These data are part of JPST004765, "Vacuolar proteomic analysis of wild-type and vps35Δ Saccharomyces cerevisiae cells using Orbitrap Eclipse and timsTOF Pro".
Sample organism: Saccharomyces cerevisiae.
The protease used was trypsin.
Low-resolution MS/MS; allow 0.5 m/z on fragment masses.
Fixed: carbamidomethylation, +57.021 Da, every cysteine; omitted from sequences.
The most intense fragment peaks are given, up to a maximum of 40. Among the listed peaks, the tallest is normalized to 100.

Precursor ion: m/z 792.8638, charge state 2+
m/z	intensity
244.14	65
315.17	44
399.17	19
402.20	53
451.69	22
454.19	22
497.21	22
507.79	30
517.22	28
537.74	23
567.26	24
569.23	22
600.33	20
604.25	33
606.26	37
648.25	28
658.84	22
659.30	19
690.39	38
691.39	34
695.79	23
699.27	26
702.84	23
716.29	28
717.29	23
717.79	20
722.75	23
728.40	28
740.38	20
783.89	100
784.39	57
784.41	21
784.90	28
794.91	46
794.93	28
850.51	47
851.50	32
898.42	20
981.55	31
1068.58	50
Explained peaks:
| m/z | ion |
|---|---|
| 850.51 | y7 |
| 981.55 | y8 +M |
| 1068.58 | y9 +S |
| 244.14 | b2 +DQ |
| 315.17 | b3 +A |
| 402.20 | b4 +S |
| 517.22 | b5 +D |
| 604.25 | b6 +S |
| 783.89 | p-H2O^2 |
| 851.50 | y7+i |
Proposed sequence: DQASDSMSFNELIK
Match probability: 90%
Modifications: none | Calculated monoisotopic mass: 1583.7137 Da | Share of listed intensity explained: 38% | Backbone bonds with an ion: 6 of 13 | Protein match: DNA replication licensing factor MCM4 (MCM4, P30665) | Species: Saccharomyces cerevisiae | Neutral mass: 1583.713 Da